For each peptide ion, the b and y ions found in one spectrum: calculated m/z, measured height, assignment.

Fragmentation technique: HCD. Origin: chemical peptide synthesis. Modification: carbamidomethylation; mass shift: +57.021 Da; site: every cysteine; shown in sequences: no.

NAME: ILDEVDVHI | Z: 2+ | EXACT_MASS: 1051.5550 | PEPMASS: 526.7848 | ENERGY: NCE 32
Product m/z | Height | ion
--- | --- | ---
132.102 | 3 | y(1)
227.175 | 28 | b(2)
269.161 | 85 | y(2)
342.202 | 9 | b(3)
368.229 | 24 | y(3)
470.243 | 2 | y(8)(2+)
471.245 | 3 | b(4)
483.256 | 16 | y(4)
582.325 | 16 | y(5)
711.367 | 17 | y(6)
826.394 | 100 | y(7)
921.468 | 4 | b(8)
939.478 | 33 | y(8)
END

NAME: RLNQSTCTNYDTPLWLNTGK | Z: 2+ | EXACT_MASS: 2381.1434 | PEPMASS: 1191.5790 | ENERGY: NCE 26
Product m/z | Height | ion
--- | --- | ---
305.182 | 50 | y(3)
419.225 | 75 | y(4)
532.309 | 75 | y(5)
718.388 | 50 | y(6)
928.525 | 75 | y(8)
1029.573 | 100 | y(9)
1353.585 | 100 | b(11)
1454.633 | 75 | b(12)
1664.770 | 25 | b(14)
END

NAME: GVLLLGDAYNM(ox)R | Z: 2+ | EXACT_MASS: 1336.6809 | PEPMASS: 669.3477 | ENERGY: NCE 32
Product m/z | Height | ion
--- | --- | ---
157.097 | 14 | b(2)
175.119 | 5 | y(1)
270.181 | 100 | b(3)
322.154 | 2 | y(2)
383.265 | 33 | b(4)
436.197 | 7 | y(3)
478.219 | 3 | y(8)(2+)
496.349 | 4 | b(5)
534.761 | 1 | y(9)(2+)
599.261 | 9 | y(4)
670.298 | 22 | y(5)
785.325 | 12 | y(6)
842.346 | 73 | y(7)
955.430 | 40 | y(8)
1068.514 | 12 | y(9)
1181.598 | 2 | y(10)
END

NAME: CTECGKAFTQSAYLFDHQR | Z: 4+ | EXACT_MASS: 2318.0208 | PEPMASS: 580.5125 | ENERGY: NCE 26
Product m/z | Height | ion
--- | --- | ---
175.119 | 18 | y(1)
220.622 | 18 | y(3)(2+)
262.086 | 27 | b(2)
351.670 | 18 | y(5)(2+)
391.128 | 18 | b(3)
440.236 | 18 | y(3)
489.743 | 27 | y(7)(2+)
525.262 | 18 | y(8)(2+)
555.263 | 36 | y(4)
568.778 | 64 | y(9)(2+)
571.290 | 27 | y(14)(3+)
590.297 | 18 | y(15)(3+)
632.807 | 36 | y(10)(2+)
643.641 | 55 | y(16)(3+)
683.331 | 45 | y(11)(2+)
686.655 | 100 | y(17)(3+)
702.332 | 73 | y(5)
720.337 | 36 | y(18)(3+)
756.865 | 36 | y(12)(2+)
815.416 | 27 | y(6)
978.479 | 27 | y(7)
END

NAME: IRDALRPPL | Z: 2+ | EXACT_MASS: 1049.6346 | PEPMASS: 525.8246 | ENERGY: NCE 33
Product m/z | Height | ion
--- | --- | ---
132.102 | 2 | y(1)
229.155 | 19 | y(2)
270.192 | 14 | b(2)
326.207 | 76 | y(3)
363.224 | 26 | b(6)(2+)
385.219 | 15 | b(3)
411.751 | 2 | b(7)(2+)
456.257 | 10 | b(4)
460.277 | 3 | b(8)(2+)
469.283 | 100 | y(8)(2+)
482.309 | 8 | y(4)
569.341 | 8 | b(5)
595.393 | 7 | y(5)
666.430 | 24 | y(6)
725.442 | 17 | b(6)
781.457 | 52 | y(7)
END

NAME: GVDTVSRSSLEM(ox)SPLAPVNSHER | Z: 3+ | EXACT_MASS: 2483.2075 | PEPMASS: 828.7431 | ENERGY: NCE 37
Product m/z | Height | ion
--- | --- | ---
157.097 | 11 | b(2)
175.119 | 21 | y(1)
272.124 | 5 | b(3)
373.172 | 6 | b(4)
419.712 | 11 | y(7)(2+)
441.220 | 4 | y(3)
455.230 | 5 | y(8)(2+)
528.253 | 3 | y(4)
560.299 | 3 | y(10)(2+)
642.295 | 20 | y(5)
715.373 | 6 | b(7)
741.364 | 7 | y(6)
838.417 | 100 | y(7)
889.437 | 8 | b(9)
909.454 | 35 | y(8)
963.479 | 4 | y(17)(2+)
1002.521 | 12 | b(10)
1022.538 | 12 | y(9)
1119.591 | 33 | y(10)
1131.564 | 24 | b(11)
1164.566 | 4 | y(21)(2+)
1206.623 | 8 | y(11)
1278.599 | 4 | b(12)
1365.631 | 7 | b(13)
END

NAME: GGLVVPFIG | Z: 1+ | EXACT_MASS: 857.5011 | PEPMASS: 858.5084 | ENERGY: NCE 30
Product m/z | Height | ion
--- | --- | ---
189.123 | 7 | y(2)
228.134 | 38 | b(3)
327.203 | 100 | b(4)
336.192 | 8 | y(3)
426.271 | 16 | b(5)
433.245 | 88 | y(4)
523.324 | 2 | b(6)
532.313 | 11 | y(5)
670.392 | 3 | b(7)
783.476 | 4 | b(8)
END

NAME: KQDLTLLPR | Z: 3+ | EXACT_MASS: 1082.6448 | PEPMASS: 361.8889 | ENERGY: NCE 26
Product m/z | Height | ion
--- | --- | ---
136.589 | 3 | y(2)(2+)
175.119 | 27 | y(1)
193.132 | 3 | y(3)(2+)
257.161 | 3 | b(2)
272.172 | 100 | y(2)
293.663 | 2 | b(5)(2+)
372.188 | 16 | b(3)
385.256 | 58 | y(3)
485.272 | 19 | b(4)
498.340 | 55 | y(4)
586.320 | 19 | b(5)
599.388 | 8 | y(5)
699.404 | 21 | b(6)
END

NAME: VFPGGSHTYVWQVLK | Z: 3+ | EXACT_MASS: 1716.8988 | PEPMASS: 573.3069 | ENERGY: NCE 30
Product m/z | Height | ion
--- | --- | ---
147.113 | 12 | y(1)
247.144 | 17 | b(2)
260.197 | 13 | y(2)
359.265 | 3 | y(3)
487.324 | 3 | y(4)
587.324 | 1 | y(9)(2+)
659.351 | 3 | y(11)(2+)
673.403 | 11 | y(5)
682.331 | 3 | b(7)
687.862 | 20 | y(12)(2+)
736.388 | 100 | y(13)(2+)
772.472 | 10 | y(6)
809.922 | 5 | y(14)(2+)
935.535 | 10 | y(7)
1036.583 | 8 | y(8)
END

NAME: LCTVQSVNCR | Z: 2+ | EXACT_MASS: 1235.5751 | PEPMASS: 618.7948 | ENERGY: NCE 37
Product m/z | Height | ion
--- | --- | ---
175.119 | 48 | y(1)
274.122 | 51 | b(2)
335.150 | 10 | y(2)
375.170 | 13 | b(3)
449.193 | 31 | y(3)
548.261 | 20 | y(4)
602.297 | 17 | b(5)
635.293 | 79 | y(5)
689.329 | 3 | b(6)
763.352 | 90 | y(6)
862.420 | 56 | y(7)
963.468 | 100 | y(8)
1123.498 | 9 | y(9)
END

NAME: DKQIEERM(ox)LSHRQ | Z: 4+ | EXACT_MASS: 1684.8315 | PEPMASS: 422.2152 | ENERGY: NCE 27
Product m/z | Height | ion
--- | --- | ---
244.129 | 25 | b(2)
303.178 | 12 | y(2)
358.182 | 100 | y(8)(3+)
372.188 | 25 | b(3)
401.196 | 12 | y(9)(3+)
438.891 | 50 | y(10)(3+)
440.236 | 50 | y(3)
481.577 | 50 | y(11)(3+)
523.750 | 12 | b(8)(2+)
524.275 | 12 | y(12)(3+)
527.268 | 25 | y(4)
536.769 | 25 | y(8)(2+)
601.291 | 38 | y(9)(2+)
657.833 | 12 | y(10)(2+)
END

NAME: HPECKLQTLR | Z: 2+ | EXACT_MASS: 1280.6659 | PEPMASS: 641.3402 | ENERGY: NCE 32
Product m/z | Height | ion
--- | --- | ---
175.119 | 12 | y(1)
235.119 | 46 | b(2)
288.203 | 1 | y(2)
364.162 | 2 | b(3)
389.251 | 4 | y(3)
459.763 | 8 | y(7)(2+)
517.309 | 7 | y(4)
524.284 | 4 | y(8)(2+)
572.811 | 100 | y(9)(2+)
630.393 | 9 | y(5)
758.488 | 7 | y(6)
918.519 | 30 | y(7)
1047.562 | 35 | y(8)
1107.562 | 1 | b(9)
1144.614 | 39 | y(9)
END

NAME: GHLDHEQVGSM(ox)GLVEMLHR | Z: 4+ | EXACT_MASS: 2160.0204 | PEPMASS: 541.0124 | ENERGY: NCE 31
Product m/z | Height | ion
--- | --- | ---
175.119 | 36 | y(1)
195.088 | 20 | b(2)
212.103 | 7 | b(4)(2+)
229.120 | 13 | y(5)(3+)
278.655 | 5 | y(4)(2+)
280.632 | 3 | b(5)(2+)
308.172 | 5 | b(3)
312.178 | 22 | y(2)
345.154 | 6 | b(6)(2+)
392.710 | 11 | y(6)(2+)
409.183 | 24 | b(7)(2+)
422.184 | 5 | b(12)(3+)
423.199 | 3 | b(4)
425.262 | 26 | y(3)
458.717 | 7 | b(8)(2+)
487.228 | 11 | b(9)(2+)
530.744 | 19 | b(10)(2+)
556.302 | 48 | y(4)
560.258 | 5 | b(5)
604.262 | 16 | b(11)(2+)
623.308 | 9 | y(11)(2+)
632.772 | 100 | b(12)(2+)
672.842 | 6 | y(12)(2+)
685.345 | 95 | y(5)
689.300 | 19 | b(6)
784.413 | 62 | y(6)
803.370 | 4 | b(15)(2+)
817.359 | 9 | b(7)
897.497 | 3 | y(7)
916.427 | 15 | b(8)
954.519 | 7 | y(8)
973.449 | 4 | b(9)
END